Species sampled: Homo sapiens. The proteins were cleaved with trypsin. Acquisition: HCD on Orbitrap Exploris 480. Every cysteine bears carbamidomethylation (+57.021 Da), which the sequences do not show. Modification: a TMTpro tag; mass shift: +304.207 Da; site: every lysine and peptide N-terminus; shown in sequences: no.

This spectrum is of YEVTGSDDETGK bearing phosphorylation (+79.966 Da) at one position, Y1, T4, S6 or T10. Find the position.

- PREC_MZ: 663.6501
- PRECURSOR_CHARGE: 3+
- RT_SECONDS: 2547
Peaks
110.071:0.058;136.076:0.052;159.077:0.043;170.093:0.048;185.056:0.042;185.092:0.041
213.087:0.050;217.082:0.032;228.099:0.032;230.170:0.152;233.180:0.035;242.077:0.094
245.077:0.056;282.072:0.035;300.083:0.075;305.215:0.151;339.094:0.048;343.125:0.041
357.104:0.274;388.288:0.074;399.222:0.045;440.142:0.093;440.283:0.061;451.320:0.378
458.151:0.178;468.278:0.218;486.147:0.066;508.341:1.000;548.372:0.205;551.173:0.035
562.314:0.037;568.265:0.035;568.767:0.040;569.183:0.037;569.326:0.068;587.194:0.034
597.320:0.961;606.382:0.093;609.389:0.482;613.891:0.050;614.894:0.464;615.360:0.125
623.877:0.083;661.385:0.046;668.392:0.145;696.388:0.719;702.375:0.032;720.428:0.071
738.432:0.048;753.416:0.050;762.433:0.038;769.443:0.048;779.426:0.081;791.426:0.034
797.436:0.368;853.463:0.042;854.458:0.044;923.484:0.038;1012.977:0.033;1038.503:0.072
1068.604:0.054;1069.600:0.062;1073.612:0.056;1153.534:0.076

The answer is S6, corresponding to YEVTGS[+79.9663]DDETGK. On the basis of b(4) at 797.436 and b(5) at 854.458, the site that fits is S6, not T4. The assignment to S6 agrees with y(3) at 609.389, y(4) at 738.432 and y(5) at 853.463, while the assignment to T10 does not. Localization to S6 is in line with b(2) at 597.320, b(3) at 696.388 and b(4) at 797.436; localization to Y1 is not.

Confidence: very high
Annotated peaks:
mz,ion
451.32,y(1)
508.34,y(2)
609.39,y(3)
738.43,y(4)
853.46,y(5)
468.28,b(1)
597.32,b(2)
696.39,b(3)
797.44,b(4)
854.46,b(5)
779.43,b(4)-H2O
923.48,b(6)-H3PO4
1038.50,b(7)-H3PO4
1153.53,b(8)-H3PO4
440.28,a(1)
569.33,a(2)
668.39,a(3)
769.44,a(4)
159.08,int TG
217.08,int DE-CO
245.08,int DE
136.08,Y immonium
305.22,intact tag